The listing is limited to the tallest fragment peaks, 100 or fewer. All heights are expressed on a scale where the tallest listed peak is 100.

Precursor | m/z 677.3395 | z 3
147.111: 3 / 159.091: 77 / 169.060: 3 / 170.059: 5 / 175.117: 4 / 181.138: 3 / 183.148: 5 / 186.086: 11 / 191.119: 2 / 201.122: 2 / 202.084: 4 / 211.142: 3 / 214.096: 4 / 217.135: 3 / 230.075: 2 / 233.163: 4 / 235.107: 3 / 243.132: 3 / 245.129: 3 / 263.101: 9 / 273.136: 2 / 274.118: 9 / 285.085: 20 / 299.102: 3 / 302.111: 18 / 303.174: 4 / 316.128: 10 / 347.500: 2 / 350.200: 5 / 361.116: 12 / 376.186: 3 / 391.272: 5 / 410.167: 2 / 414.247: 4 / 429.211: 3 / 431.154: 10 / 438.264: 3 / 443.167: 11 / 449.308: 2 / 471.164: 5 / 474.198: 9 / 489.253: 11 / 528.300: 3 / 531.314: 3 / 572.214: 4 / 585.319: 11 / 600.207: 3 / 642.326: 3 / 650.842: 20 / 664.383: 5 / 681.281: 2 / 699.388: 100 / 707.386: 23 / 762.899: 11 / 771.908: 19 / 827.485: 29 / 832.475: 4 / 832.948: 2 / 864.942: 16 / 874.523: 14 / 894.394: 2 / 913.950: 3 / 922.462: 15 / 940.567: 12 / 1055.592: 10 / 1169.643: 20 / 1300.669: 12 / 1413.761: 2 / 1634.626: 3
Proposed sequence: WDWELMNDIKPIWQR
Conf.: 99%
Elemental formula: C95H136N24O24S; Calculated monoisotopic mass: 2028.9880 Da; Bond coverage: 13 of 14; From protein: Endoplasmin (HSP90B1, P14625); Organism: Homo sapiens; Measured neutral mass: 2028.997 Da; Order not shown by the fragments: P11-I12
Marked peaks: 159.091 -> W immonium | 175.117 -> y1+ | 183.148 -> internal PI-CO | 211.142 -> internal PI | 230.075 -> internal ND | 243.132 -> internal EL | 245.129 -> y3++ | 274.118 -> a2+ | 302.111 -> b2+ | 303.174 -> y2+ | 316.128 -> internal WE | 350.200 -> y5++ | 361.116 -> internal MND | 414.247 -> y6++ | 429.211 -> internal WEL | 431.154 -> internal DWE | 474.198 -> internal LMND | 489.253 -> y3+ | 528.300 -> y8++ | 585.319 -> y9++ | 642.326 -> y10-NH3++ | 650.842 -> y10++ | 699.388 -> y5+ | 707.386 -> y11++ | 762.899 -> y12-H2O++ | 771.908 -> y12++ | 827.485 -> y6+ | 864.942 -> y13++ | 913.950 -> y14-NH3++ | 922.462 -> y14++ | 940.567 -> y7+ | 1055.592 -> y8+ | 1169.643 -> y9+ | 1300.669 -> y10+ | 1413.761 -> y11+

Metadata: Sample: Homo sapiens. Fragmentation | HCD.